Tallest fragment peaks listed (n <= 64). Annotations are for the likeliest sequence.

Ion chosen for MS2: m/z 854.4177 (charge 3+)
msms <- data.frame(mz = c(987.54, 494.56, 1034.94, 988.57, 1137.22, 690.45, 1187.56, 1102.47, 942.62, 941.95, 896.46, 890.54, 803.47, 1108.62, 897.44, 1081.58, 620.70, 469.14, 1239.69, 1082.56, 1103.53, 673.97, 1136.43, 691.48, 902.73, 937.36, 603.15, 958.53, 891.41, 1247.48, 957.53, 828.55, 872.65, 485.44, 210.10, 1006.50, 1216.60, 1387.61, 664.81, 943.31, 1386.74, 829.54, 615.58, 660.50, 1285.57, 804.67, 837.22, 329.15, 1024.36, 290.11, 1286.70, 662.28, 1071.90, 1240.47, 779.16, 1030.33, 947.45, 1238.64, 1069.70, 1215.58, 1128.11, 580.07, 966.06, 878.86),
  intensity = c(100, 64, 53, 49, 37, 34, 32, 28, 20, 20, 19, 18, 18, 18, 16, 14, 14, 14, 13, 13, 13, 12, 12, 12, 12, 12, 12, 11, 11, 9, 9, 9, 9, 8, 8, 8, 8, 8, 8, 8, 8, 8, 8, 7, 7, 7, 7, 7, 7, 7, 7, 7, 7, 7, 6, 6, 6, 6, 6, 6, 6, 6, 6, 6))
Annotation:
| m/z | ion |
|---|---|
| 690.45 | y5 |
| 803.47 | y6 +I |
| 890.54 | y7 +S |
| 987.54 | y8 +P |
| 494.56 | y8++ |
| 1102.47 | y9 +D |
| 1215.58 | y10 +L |
| 941.95 | y15++ |
| 1006.50 | y16++ +Q |
| 1034.94 | y17++ +G |
| 1187.56 | y20++ +TGF |
| 290.11 | b3 +GMT |
| 1247.48 | b11 |
| 673.97 | b12++ +V |
| 329.15 | b4-H2O |
| 662.28 | b7-NH3 |
| 691.48 | y5 isotope |
| 891.41 | y7 isotope |
| 988.57 | y8 isotope |
| 1103.53 | y9 isotope |
Plausible peptides:
- GMTGFGQPRWEVLDPSISWQNR (confidence 0.99)
Formula: C114H169N33O33S | Precursor mass error: +1.2 ppm | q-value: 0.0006 | Protein: Protein unc-87 (unc-87, P37806) | Organism: Caenorhabditis elegans

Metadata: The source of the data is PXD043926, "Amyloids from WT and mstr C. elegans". The sample analysed here came from Caenorhabditis elegans. Sample conditions: strain: N2; genotype: wild type; material: whole worms; time: young adult; extract: amyloid enrichment (water-recovered, NaCl-precipitated insoluble fraction). Proteins were cut into peptides with trypsin. Measured on Orbitrap Fusion Lumos (HCD). Low-resolution MS/MS; allow 0.5 m/z on fragment masses.